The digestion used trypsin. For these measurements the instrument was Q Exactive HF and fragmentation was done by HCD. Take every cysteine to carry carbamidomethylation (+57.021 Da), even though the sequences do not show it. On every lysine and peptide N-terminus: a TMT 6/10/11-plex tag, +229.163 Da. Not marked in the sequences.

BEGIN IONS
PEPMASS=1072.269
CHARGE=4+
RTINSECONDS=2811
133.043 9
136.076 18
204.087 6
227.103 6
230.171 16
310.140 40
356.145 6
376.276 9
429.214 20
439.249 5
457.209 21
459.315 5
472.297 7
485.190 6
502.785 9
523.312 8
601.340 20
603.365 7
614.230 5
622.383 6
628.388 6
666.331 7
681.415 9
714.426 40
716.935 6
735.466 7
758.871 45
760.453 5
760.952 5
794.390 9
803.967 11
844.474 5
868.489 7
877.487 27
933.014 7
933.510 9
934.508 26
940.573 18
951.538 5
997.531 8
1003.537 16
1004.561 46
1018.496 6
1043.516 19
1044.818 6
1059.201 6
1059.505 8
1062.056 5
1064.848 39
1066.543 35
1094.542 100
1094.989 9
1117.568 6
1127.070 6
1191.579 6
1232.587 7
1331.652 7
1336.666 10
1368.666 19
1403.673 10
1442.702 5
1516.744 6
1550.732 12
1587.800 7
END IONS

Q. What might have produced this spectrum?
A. EIELYGCPPDFPEEEEEEEESSAKPGDIVM(ox)K
ID confidence: 0.99

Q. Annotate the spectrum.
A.
y1	376.28
y2	523.31
y3	622.38
y4	735.47
y7	1004.56
y7^2+	502.79
y8^2+	681.42
y9^2+	716.94
y10^2+	760.45
y11^2+	803.97
y12^2+	868.49
y13^2+	933.01
y14^2+	997.53
y15^2+	1062.06
y20^2+	1368.67
y24^3+	1064.85
b2	472.30
b3	601.34
b4	714.43
b5	877.49
b6	934.51
b7	1094.54
b10	1403.67
b11	1550.73
y2-64	459.32
y7-64	940.57
y16-18^2+	1117.57
y20-64^2+	1336.67
a7	1066.54
internal-PE	227.10
internal-PPD	310.14
internal-PEE	356.15
internal-PPDF	457.21
internal-PEEE	485.19
internal-SSAK	603.37
internal-PEEEE	614.23
imm C(cam)	133.04
imm Y	136.08
whole tag	230.17
y10^2+ 13C	760.95
y13^2+ 13C	933.51

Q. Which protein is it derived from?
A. Leucine--tRNA ligase, cytoplasmic (Lars1, Q5PPJ6), residues 109 to 139 (other genes whose proteins hold it: 1).

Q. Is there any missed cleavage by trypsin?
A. No.